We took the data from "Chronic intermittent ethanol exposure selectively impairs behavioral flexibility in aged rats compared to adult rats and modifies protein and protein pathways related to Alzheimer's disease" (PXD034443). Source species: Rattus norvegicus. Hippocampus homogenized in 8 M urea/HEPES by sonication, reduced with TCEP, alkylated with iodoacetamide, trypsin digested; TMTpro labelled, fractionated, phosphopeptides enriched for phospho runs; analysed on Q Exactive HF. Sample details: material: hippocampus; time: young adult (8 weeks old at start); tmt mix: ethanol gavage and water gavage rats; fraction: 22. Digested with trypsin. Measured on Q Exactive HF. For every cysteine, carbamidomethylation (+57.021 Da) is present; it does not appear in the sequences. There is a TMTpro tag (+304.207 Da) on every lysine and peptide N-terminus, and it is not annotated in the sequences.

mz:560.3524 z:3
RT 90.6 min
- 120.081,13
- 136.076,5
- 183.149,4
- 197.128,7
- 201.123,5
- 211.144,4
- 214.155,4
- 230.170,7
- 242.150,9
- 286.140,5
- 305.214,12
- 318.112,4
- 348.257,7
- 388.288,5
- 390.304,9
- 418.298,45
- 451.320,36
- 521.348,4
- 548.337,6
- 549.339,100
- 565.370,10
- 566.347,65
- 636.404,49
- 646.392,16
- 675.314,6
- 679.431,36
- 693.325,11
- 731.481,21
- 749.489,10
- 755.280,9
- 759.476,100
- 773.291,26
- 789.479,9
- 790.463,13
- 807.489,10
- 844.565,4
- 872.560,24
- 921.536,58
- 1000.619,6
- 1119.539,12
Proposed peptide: IMPLLQIDK
ID confidence: 0.99
Mods: only the fixed ones; Elemental formula: C65[13C]14H137N13[15N]4O19S; Calculated monoisotopic mass: 1678.0348 Da; Error: +0.3 ppm; Explained intensity: 70%; Bond coverage: 8 of 8; From protein: Transient receptor potential cation channel subfamily V member 2 (Trpv2, Q9WUD2); Protein positions: 136-144; Measured neutral mass: 1678.035 Da; Cleavage: one end was not made by the enzyme
Fragment annotation:
m/z 183.149: internal PL-CO
m/z 211.144: internal PL
m/z 214.155: internal LQ-CO
m/z 242.150: internal LQ
m/z 305.214: intact tag
m/z 390.304: a(1)
m/z 418.298: b(1)
m/z 451.320: y(1)
m/z 521.348: a(2)
m/z 548.337: y(2)-H2O
m/z 549.339: b(2)
m/z 565.370: internal PLLQI
m/z 566.347: y(2)
m/z 646.392: b(3)
m/z 679.431: y(3)
m/z 731.481: a(4)
m/z 759.476: b(4)
m/z 789.479: y(4)-H2O
m/z 790.463: y(4)-NH3
m/z 807.489: y(4)
m/z 844.565: a(5)
m/z 872.560: b(5)
m/z 1000.619: b(6)